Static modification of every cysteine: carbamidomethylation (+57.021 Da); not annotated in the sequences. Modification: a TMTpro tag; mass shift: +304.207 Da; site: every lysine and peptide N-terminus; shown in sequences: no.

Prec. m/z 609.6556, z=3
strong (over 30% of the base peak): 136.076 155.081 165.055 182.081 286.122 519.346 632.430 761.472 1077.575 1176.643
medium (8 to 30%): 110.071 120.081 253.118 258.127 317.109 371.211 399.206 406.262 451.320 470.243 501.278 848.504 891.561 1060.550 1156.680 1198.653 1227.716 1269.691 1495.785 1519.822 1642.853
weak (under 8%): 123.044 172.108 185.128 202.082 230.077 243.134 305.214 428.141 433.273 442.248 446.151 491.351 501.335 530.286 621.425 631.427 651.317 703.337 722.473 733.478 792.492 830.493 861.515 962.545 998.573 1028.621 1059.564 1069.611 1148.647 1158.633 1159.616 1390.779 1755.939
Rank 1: TILESNDVPGMLAY (prob. 99%)
Modified residues: only the fixed ones | Theoretical neutral mass: 1825.9456 Da | Precursor error: -0.4 ppm | Matched intensity: 71% | Cleavages seen: 10 of 13 | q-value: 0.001 | Source protein: 26S proteasome non-ATPase regulatory subunit 1 (Psmd1, O88761) | Protein's organism: Rattus norvegicus
Peak assignments: b7 = 1077.575; b3 = 632.430; b4 = 761.472; b2 = 519.346; y1 = 182.081; int. PG = 155.081; int. PGM = 286.122; imm Y = 136.076; b8 = 1176.643; b1 = 406.262; y2 = 253.118; int. SND = 317.109; int. PGML = 399.206; b5 = 848.504; int. PGMLA = 470.243; b7-NH3 = 1060.550; b5-H2O = 830.493; y6 = 651.317; b7-H2O = 1059.564; b8-NH3 = 1159.616; int. SN = 202.082; a2 = 491.351; int. LE = 243.134; b2-H2O = 501.335; int. ESND = 446.151; intact tag = 305.214; a8 = 1148.647; b6 = 962.545; int. LA = 185.128; int. ND = 230.077; b8-H2O = 1158.633; a4 = 733.478

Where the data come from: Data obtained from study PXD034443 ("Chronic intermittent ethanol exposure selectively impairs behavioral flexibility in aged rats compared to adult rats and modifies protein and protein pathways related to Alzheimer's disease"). This sample is of Rattus norvegicus origin. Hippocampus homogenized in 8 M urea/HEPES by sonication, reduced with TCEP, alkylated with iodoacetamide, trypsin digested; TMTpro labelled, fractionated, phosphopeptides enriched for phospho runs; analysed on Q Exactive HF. Conditions of this sample: material: hippocampus; time: young adult (8 weeks old at start); tmt mix: ethanol gavage and water gavage rats; fraction: 22. The peptides result from digestion with trypsin. The instrument was Q Exactive HF.